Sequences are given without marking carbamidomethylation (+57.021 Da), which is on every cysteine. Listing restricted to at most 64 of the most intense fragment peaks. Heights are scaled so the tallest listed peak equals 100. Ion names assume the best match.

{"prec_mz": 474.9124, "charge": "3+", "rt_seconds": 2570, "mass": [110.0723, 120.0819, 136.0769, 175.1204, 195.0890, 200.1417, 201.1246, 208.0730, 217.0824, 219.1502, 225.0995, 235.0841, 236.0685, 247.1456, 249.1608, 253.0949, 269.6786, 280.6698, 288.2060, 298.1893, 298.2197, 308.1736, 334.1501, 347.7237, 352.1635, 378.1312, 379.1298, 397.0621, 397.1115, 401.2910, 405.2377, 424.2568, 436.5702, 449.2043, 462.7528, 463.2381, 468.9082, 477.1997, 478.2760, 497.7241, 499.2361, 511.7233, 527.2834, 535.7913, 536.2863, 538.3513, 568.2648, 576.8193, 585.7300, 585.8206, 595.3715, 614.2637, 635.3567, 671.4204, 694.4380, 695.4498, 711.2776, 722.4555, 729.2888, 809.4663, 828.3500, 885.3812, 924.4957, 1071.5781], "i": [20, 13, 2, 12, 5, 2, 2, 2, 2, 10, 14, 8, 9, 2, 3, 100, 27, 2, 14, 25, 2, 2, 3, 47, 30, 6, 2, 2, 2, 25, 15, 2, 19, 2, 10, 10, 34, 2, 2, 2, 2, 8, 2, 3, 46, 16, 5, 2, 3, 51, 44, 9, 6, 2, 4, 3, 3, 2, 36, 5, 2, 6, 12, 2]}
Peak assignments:
y1	175.1204
y2	288.2060
y3	401.2910
y4	538.3513
y4++	269.6786
y5	595.3715
y5++	298.1893
y6	694.4380
y6++	347.7237
y7	809.4663
y7++	405.2377
y8	924.4957
y8++	462.7528
y9++	536.2863
y10++	585.8206
y11+++	436.5702
b2	253.0949
b3	352.1635
b4	499.2361
b5	614.2637
b6	729.2888
b7	828.3500
b8	885.3812
b9++	511.7233
b10++	568.2648
y9-H2O++	527.2834
y10-H2O++	576.8193
b2-H2O	235.0841
b3-H2O	334.1501
b6-H2O	711.2776
a2	225.0995
precursor-H2O+++	468.9082
internal GH	195.0890
internal VF-CO	219.1502
internal VF	247.1456
internal GHL	308.1736
internal FDN[+0.9840]	378.1312
internal VFDN[+0.9840]	477.1997
imm(H)	110.0723
imm(F)	120.0819
First choice: DHVFDN[+0.9840]VGHLIR (confidence 99%)
Mods: deamidation on N6
Mass error: +7.2 ppm
Share of listed intensity explained: 91%
Backbone bonds with an ion: 11 of 11
Protein match: SHC-transforming protein 4 (SHC4, Q6S5L8)
Species: Homo sapiens
Measured neutral mass: 1421.715 Da

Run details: The origin of the sample is Homo sapiens. Protease for the digest: trypsin. Method used for fragmentation: HCD.